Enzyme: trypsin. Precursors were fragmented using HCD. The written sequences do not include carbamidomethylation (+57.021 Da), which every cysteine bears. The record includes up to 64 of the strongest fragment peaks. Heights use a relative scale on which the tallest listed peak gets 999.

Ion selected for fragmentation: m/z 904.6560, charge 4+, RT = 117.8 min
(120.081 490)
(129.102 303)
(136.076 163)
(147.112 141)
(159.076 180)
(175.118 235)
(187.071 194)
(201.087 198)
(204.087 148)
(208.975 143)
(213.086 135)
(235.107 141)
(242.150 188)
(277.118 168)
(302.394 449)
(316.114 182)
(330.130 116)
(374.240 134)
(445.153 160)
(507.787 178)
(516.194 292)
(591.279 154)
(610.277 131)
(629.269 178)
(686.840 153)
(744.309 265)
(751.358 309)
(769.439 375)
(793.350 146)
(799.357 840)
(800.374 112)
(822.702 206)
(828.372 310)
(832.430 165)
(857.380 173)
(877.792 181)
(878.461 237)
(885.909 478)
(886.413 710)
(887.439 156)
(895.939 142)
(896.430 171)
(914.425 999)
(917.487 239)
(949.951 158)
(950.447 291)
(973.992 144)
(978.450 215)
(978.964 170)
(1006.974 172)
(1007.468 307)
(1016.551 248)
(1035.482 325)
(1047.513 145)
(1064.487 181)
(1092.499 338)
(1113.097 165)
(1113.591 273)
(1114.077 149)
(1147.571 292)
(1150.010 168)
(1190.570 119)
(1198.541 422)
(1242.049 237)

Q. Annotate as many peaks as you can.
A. 914.425 y17++; 799.357 y25+++; 886.413 y16++ isotope; 120.081 imm(F); 885.909 y16++; 1198.541 y25++; 1092.499 y23++; 1035.482 y21++; 828.372 y26+++; 751.358 y13++; 1007.468 y20++ isotope; 516.194 b5; 950.447 y18++ isotope; 744.309 b7; 1242.049 y26++; 175.118 y1; 978.450 y19++; 201.087 AE internal; 187.071 b2; 242.150 LQ internal; 316.114 b3; 159.076 a2; 629.269 b6; 507.787 y8++; 857.380 b8; 1006.974 y20++; 978.964 y19++ isotope; 1150.010 y24++; 277.118 FE internal; 445.153 b4; 949.951 y18++; 686.840 y12++; 213.086 PD internal; 330.130 AEE internal; 800.374 y14-NH3++

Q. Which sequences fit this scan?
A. DAEEALDIFESPDGGGGGAGPGDEAGDDERELALQR (prob. 99%)